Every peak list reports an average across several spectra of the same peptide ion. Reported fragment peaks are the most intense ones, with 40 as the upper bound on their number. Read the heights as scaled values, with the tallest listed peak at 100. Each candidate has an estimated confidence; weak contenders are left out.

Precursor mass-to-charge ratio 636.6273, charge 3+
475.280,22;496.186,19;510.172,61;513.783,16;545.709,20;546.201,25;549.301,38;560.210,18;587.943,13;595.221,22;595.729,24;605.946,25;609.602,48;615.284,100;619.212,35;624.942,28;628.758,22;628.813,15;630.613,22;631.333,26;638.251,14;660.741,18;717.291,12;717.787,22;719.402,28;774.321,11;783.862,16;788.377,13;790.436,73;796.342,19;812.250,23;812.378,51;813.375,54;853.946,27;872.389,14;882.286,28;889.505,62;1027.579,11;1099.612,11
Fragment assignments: y5 (475.280), b9(2+) (510.172), y10(2+) (513.783), y11(2+) (549.301), b11(2+) (595.221), b11(2+) M+1 (595.729), prec-64(3+) (615.284), prec-18(3+) (630.613), b12(2+) (660.741), b13(2+) (717.291), y7 (719.402), y15(2+) (783.862), y8 (790.436), y16(2+) (812.378), b8 (882.286), y9 (889.505)
Peptide: M[Oxidation]HGC[Carbamidomethyl]GHDAHVAMLLGSAK [confident]
Modified residues: oxidation on M1 and carbamidomethylation on C4
Theoretical neutral mass: 1906.8600 Da
Order not fixed by the main ion series: M1-H2, C4-D7, L14-K18

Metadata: The sample was taken from Zea mays. The method of fragmentation was CID.